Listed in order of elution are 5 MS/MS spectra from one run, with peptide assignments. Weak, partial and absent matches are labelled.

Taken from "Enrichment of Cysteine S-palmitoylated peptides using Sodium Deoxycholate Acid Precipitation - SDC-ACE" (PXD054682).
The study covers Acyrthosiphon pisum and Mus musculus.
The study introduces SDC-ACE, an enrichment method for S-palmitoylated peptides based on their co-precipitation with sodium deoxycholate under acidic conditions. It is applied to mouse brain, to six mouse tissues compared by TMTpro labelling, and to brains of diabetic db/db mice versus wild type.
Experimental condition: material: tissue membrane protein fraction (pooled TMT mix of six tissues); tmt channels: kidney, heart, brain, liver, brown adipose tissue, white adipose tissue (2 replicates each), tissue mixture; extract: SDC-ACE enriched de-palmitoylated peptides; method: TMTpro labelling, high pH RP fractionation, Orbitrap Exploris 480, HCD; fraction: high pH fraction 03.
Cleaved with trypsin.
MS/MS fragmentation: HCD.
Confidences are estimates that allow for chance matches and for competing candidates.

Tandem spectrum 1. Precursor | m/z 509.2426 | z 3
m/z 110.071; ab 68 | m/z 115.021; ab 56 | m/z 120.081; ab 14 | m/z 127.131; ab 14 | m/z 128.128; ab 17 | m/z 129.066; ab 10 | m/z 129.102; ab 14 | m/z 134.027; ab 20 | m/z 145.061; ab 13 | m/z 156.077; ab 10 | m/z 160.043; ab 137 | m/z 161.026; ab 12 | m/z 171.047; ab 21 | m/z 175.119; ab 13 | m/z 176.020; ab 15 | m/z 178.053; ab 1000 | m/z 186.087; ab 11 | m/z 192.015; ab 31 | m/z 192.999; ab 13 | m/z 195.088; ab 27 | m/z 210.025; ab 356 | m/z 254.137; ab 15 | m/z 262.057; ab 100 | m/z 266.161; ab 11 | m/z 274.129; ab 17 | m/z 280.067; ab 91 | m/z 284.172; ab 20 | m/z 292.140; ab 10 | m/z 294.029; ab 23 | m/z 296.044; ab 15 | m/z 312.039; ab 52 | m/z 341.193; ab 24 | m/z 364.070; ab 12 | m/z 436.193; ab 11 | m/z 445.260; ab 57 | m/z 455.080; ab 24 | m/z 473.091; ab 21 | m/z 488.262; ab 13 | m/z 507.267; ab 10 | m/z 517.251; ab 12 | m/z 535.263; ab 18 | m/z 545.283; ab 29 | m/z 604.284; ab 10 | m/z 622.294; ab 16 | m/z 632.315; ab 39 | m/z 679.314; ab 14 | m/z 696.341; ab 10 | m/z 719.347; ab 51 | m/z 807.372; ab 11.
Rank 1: GPHGSVSGQSSGFGHK [good]
Modifications: none | Error: -0.6 ppm | Cleavages seen: 11 of 15
What each peak is:
110.071  imm H
120.081  imm F
129.102  y1-18
266.161  y2-18
274.129  b3-18
284.172  y2
292.140  b3
341.193  y3
436.193  b5
488.262  y4
507.267  a6
517.251  b6-18
535.263  b6
545.283  y5
604.284  b7-18
622.294  b7
632.315  y6
679.314  b8
719.347  y7
807.372  b9

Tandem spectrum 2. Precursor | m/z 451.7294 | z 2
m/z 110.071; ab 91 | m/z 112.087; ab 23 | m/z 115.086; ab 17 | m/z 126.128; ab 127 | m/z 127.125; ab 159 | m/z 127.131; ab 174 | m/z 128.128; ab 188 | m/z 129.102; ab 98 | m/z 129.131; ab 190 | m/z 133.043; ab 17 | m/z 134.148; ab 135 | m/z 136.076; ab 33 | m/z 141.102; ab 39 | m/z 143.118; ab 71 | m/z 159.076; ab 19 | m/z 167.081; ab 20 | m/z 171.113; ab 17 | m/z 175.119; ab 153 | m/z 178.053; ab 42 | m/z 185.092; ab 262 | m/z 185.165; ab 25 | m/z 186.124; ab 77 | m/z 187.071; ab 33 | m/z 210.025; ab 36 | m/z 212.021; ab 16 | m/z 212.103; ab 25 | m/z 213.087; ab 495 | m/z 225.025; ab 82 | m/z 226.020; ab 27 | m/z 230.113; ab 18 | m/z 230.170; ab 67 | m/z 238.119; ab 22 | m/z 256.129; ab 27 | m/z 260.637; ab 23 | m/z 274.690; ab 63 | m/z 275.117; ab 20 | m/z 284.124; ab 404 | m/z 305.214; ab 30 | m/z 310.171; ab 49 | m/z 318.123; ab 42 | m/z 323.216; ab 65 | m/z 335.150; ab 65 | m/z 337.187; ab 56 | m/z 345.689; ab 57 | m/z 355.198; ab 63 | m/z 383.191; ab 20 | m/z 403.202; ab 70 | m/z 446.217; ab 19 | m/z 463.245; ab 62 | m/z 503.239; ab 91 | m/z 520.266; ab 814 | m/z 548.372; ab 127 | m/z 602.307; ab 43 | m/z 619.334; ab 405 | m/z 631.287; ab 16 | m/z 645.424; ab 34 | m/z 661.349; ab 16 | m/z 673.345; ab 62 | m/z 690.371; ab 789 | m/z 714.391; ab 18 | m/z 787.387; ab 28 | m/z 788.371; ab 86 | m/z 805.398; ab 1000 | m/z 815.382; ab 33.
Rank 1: PDAVGKC[Carbamidomethyl]R [firm]
Modifications: carbamidomethylation on C7 | Error: +0.3 ppm | Cleavages seen: 7 of 7
What each peak is:
112.087  imm R-17
133.043  imm C(cam)
143.118  int. AV-28
159.076  int. DA-28
171.113  int. AV
175.119  y1
185.092  a2
186.124  int. GK
187.071  int. DA
213.087  b2
256.129  a3
260.637  y4(2+)
284.124  b3
310.171  y5(2+)
318.123  y2-17
335.150  y2
345.689  y6(2+)
355.198  a4
383.191  b4
403.202  y7(2+)
446.217  y3-17
463.245  y3
503.239  y4-17
520.266  y4
602.307  y5-17
619.334  y5
673.345  y6-17
690.371  y6
787.387  y7-18
788.371  y7-17
805.398  y7

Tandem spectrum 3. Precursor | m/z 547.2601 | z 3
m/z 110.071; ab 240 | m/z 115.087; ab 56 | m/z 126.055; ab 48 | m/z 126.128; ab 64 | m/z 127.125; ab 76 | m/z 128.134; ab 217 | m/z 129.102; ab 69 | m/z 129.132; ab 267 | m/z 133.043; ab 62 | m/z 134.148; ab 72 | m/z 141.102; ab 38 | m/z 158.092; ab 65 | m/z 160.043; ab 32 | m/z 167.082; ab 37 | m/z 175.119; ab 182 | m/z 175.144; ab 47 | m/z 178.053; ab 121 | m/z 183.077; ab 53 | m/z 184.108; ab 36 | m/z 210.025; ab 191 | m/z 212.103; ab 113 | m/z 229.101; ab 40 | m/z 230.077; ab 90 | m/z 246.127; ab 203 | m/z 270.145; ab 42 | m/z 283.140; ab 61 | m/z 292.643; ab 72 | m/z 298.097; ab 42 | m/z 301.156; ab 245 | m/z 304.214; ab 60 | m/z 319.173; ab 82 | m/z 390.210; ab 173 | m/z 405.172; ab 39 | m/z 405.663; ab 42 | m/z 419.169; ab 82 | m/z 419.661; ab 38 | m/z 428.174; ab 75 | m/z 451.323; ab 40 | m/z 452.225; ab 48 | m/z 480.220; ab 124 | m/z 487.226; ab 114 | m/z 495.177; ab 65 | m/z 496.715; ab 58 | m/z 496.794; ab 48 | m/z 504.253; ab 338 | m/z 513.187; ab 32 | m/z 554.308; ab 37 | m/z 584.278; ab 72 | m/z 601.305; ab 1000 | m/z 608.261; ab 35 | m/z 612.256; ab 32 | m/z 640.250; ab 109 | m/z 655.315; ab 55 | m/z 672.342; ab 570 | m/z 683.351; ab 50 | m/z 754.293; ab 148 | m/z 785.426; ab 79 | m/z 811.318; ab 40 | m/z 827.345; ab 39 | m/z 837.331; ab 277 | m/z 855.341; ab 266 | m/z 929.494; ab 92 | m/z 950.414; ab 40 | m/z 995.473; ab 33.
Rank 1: N[Deamidated]NIHC[Carbamidomethyl]NTIAPNAGSR [fair]; else NN[Deamidated]IHC[Carbamidomethyl]NTIAPNAGSR [speculative]
The site of the modification is ambiguous.
What each peak is (top candidate):
110.071  imm H
133.043  imm C(cam)
158.092  y1-17
175.119  y1
184.108  int. PN-28
212.103  int. PN
230.077  b2
283.140  int. APN
292.643  y6-17(2+)
298.097  int. HC[Carbamidomethyl]
301.156  y6(2+)
319.173  y3
390.210  y4
419.169  b7-18(2+)
419.661  b7-17(2+)
428.174  b7(2+)
452.225  a4
480.220  b4
487.226  y5-17
504.253  y5
513.187  int. HC[Carbamidomethyl]NT
584.278  y6-17
601.305  y6
612.256  a5
640.250  b5
655.315  y7-17
672.342  y7
754.293  b6
785.426  y8
827.345  a7
837.331  b7-18
855.341  b7
950.414  b8-18

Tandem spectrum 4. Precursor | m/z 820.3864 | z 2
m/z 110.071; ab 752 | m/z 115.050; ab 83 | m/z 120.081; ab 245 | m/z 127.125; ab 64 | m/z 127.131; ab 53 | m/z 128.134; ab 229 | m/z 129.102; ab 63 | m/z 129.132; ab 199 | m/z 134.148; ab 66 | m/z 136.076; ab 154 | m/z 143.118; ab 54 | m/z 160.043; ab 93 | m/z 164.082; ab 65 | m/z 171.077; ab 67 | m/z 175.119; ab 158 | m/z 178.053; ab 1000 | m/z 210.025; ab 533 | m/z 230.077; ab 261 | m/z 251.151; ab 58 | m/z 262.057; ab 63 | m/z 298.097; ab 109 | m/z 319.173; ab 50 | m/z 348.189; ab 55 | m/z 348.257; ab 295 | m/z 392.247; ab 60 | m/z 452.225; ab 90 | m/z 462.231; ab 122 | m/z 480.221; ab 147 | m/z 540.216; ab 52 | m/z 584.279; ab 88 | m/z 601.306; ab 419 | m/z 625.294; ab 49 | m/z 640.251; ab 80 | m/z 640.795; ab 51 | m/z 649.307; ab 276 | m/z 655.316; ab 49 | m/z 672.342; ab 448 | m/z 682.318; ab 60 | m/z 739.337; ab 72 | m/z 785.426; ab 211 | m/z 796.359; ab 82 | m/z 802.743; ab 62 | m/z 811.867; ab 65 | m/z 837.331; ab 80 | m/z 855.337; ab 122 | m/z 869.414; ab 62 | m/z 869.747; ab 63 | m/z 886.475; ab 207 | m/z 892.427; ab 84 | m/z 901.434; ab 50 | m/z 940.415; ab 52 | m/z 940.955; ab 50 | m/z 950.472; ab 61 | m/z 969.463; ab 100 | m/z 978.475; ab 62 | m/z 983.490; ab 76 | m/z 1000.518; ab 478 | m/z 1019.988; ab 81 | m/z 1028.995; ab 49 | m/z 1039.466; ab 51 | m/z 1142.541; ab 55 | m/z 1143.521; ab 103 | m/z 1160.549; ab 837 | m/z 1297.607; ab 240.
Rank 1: NN[Deamidated]IHC[Carbamidomethyl]NTIAPNAGSR [tentative]; else N[Deamidated]NIHC[Carbamidomethyl]NTIAPNAGSR [tentative]
The site of the modification is ambiguous.
What each peak is (top candidate):
110.071  imm H
175.119  y1
230.077  b2
251.151  int. IH
298.097  int. HC[Carbamidomethyl]
319.173  y3
452.225  a4
480.221  b4
584.279  y6-17
601.306  y6
640.251  b5
640.795  y12-17(2+)
649.307  y12(2+)
655.316  y7-17
672.342  y7
785.426  y8
811.867  parent-17(2+)
837.331  b7-18
855.337  b7
886.475  y9
983.490  y10-17
1000.518  y10
1039.466  b9
1142.541  y11-18
1143.521  y11-17
1160.549  y11
1297.607  y12

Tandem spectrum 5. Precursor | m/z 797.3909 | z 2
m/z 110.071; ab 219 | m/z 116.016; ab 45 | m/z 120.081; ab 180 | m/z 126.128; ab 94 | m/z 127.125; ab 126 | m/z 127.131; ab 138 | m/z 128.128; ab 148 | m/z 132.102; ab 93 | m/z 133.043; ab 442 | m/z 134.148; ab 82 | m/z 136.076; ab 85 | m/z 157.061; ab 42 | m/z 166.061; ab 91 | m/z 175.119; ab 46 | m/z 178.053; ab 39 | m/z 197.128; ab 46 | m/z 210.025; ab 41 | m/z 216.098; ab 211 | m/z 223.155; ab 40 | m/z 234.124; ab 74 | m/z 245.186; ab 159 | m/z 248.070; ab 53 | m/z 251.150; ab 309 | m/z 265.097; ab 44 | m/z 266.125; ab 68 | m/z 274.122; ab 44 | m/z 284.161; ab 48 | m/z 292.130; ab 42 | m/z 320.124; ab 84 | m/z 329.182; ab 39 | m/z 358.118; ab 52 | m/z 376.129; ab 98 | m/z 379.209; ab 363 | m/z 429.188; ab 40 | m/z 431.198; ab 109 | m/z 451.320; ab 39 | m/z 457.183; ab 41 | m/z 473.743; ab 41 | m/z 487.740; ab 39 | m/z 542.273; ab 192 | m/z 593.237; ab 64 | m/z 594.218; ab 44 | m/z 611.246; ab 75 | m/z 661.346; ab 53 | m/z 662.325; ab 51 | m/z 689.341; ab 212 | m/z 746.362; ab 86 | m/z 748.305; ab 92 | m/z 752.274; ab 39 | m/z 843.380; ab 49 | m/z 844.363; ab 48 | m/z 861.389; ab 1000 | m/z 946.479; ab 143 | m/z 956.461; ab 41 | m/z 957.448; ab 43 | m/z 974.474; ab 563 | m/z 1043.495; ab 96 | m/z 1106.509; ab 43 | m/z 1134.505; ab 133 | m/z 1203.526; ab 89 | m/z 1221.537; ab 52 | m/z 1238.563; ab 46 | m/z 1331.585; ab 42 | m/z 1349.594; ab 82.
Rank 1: IHQYFGDLC[Carbamidomethyl]SQLL [firm]
Modifications: carbamidomethylation on C9 | Error: +1.0 ppm | Cleavages seen: 11 of 12
What each peak is:
110.071  imm H
120.081  imm F
132.102  y1
133.043  imm C(cam)
136.076  imm Y
216.098  int. SQ
223.155  a2
245.186  y2
248.070  int. C[Carbamidomethyl]S
251.150  b2
266.125  int. HQ
274.122  int. LC[Carbamidomethyl]
292.130  int. QY
320.124  int. FGD
329.182  int. SQL
358.118  int. C[Carbamidomethyl]SQ-18
376.129  int. C[Carbamidomethyl]SQ
379.209  b3
429.188  int. HQY
431.198  b7(2+)
487.740  b8(2+)
542.273  b4
661.346  a5
689.341  b5
746.362  b6
843.380  b7-18
844.363  b7-17
861.389  b7
946.479  a8
956.461  b8-18
957.448  b8-17
974.474  b8
1106.509  a9
1134.505  b9
1203.526  b10-18
1221.537  b10
1331.585  b11-18
1349.594  b11